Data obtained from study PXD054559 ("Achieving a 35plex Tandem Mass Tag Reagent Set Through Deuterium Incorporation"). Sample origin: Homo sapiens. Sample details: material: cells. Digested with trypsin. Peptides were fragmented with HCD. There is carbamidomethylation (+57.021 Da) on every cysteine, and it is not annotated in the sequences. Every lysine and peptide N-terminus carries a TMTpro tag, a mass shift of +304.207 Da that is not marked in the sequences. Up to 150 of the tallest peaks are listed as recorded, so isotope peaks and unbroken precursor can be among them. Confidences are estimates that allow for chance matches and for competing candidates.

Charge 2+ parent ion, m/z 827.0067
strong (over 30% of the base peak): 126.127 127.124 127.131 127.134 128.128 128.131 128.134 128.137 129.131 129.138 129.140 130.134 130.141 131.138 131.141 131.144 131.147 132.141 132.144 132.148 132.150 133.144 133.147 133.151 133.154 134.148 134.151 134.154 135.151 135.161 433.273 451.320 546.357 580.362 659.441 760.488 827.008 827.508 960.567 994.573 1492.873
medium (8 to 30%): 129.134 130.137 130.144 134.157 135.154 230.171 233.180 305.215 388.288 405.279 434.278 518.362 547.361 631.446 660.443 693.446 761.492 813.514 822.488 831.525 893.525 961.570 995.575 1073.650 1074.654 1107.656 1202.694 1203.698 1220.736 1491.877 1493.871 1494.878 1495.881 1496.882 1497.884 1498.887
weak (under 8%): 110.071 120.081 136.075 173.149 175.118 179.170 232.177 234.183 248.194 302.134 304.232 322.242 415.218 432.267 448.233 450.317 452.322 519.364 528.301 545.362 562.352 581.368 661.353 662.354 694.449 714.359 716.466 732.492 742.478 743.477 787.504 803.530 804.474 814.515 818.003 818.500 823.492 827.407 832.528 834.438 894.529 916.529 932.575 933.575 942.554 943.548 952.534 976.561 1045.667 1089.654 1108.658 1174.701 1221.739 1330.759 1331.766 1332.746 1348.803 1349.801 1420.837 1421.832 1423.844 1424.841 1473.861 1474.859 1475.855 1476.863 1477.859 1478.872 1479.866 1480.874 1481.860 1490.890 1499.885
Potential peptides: {"QLLTAEIEK": "99%"}
Mods: only the fixed ones
Formula: C62[13C]14H131N13[15N]4O22
Intensity explained: 88%
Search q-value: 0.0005
Source protein: KH domain-containing, RNA-binding, signal transduction-associated protein 1 (KHDRBS1, Q07666)
Position in protein: 123-131
Measured neutral mass: 1651.999 Da
Matched peaks: y1 = 451.320; y2 = 580.362; y3 = 693.446; y4 = 822.488; y5 = 893.525; y6 = 994.573; y7 = 1107.656; y8 = 1220.736; b1 = 433.273; b2 = 546.357; b3 = 659.441; b4 = 760.488; b5 = 831.525; b6 = 960.567; b7 = 1073.650; b8 = 1202.694; y2-18 = 562.352; y4-18 = 804.474; y6-18 = 976.561; y7-18 = 1089.654; b4-18 = 742.478; b5-18 = 813.514; b6-18 = 942.554; a1 = 405.279; a2 = 518.362; a3 = 631.446; a4 = 732.492; a5 = 803.530; a6 = 932.575; a8 = 1174.701; p-18^2+ = 818.003; p-17^2+ = 818.500; p^2+ = 827.008; TAE internal = 302.134; LTAE internal = 415.218; intact tag = 305.215; reporter ion = 126.127; reporter ion = 127.124; reporter ion = 127.131; reporter ion = 127.134; reporter ion = 128.128; reporter ion = 128.131; reporter ion = 128.134; reporter ion = 128.137; reporter ion = 129.131; reporter ion = 129.134; reporter ion = 129.138; reporter ion = 129.140; reporter ion = 130.134; reporter ion = 130.137; reporter ion = 130.141; reporter ion = 130.144; reporter ion = 131.138; reporter ion = 131.141; reporter ion = 131.144; reporter ion = 131.147; reporter ion = 132.141; reporter ion = 132.144; reporter ion = 132.148; reporter ion = 132.150; reporter ion = 133.144; reporter ion = 133.147; reporter ion = 133.151; reporter ion = 133.154; reporter ion = 134.148; reporter ion = 134.151; reporter ion = 134.154; reporter ion = 134.157; reporter ion = 135.151; reporter ion = 135.154; reporter ion = 135.161; b1 isotope = 434.278; y1 isotope = 452.322; a2 isotope = 519.364; b2 isotope = 547.361; y2 isotope = 581.368; b3 isotope = 660.443; y3 isotope = 694.449; b4-18 isotope = 743.477; b4 isotope = 761.492; b5-18 isotope = 814.515; y4 isotope = 823.492; p^2+ isotope = 827.508; b5 isotope = 832.528; y5 isotope = 894.529; a6 isotope = 933.575; b6 isotope = 961.570; y6 isotope = 995.575; b7 isotope = 1074.654; y7 isotope = 1108.658; b8 isotope = 1203.698; y8 isotope = 1221.739